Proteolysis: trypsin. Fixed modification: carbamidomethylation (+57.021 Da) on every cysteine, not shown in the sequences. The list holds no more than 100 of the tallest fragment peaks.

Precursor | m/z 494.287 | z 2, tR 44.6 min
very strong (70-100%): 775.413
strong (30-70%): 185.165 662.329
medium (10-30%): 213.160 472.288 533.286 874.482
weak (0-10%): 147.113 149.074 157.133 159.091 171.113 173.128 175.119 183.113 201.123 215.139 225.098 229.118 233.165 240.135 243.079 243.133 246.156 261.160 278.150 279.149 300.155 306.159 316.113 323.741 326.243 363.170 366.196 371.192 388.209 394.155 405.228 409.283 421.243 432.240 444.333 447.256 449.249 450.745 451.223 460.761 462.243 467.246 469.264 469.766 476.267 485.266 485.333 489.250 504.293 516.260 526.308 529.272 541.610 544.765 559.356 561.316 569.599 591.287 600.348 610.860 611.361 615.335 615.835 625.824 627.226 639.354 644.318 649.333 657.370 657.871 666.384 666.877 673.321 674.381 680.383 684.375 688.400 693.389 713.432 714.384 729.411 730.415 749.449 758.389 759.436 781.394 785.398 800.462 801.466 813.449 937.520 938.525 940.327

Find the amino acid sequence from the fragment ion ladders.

At charge 2+, a precursor m/z of 494.287 gives a neutral mass of 986.559 Da.

We read the y series from the C-terminus, starting from water plus a proton (19.018):
y1 175.119: +156.101 = R
y2 306.159: +131.040 = M
y3 405.228: +99.069 = V
y4 533.286: +128.058 = Q
y5 662.329: +129.043 = E
y6 775.413: +113.084 = L/I
y7 874.482: +99.069 = V
Gap from the last y ion to MH+: 113.08 = L/I

b series, read from the N-terminus, beginning at a proton (1.007):
b2 213.160: +212.153 = maybe L/I + V; order not shown
b3 326.243: +113.083 = L/I
b? 813.449: +487.206 = an unread stretch
From: last b ion; to: whole peptide (MH+ - H2O); difference: 156.11 = R

So the match is LVLEQVMR, and its mass works out to 986.558 Da. The masses do not tell L from I, so that choice is not read from the ladders.

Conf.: 99%
Fragment ions: [(175.12, "y_1"), (185.17, "a_2"), (213.16, "b_2"), (215.14, "internal LE-CO"), (243.13, "internal LE"), (306.16, "y_2"), (326.24, "b_3"), (371.19, "internal LEQ"), (388.21, "y_6^2+"), (405.23, "y_3"), (516.26, "y_4-NH3"), (533.29, "y_4"), (644.32, "y_5-H2O"), (662.33, "y_5"), (758.39, "y_6-NH3"), (775.41, "y_6"), (813.45, "b_7"), (874.48, "y_7")]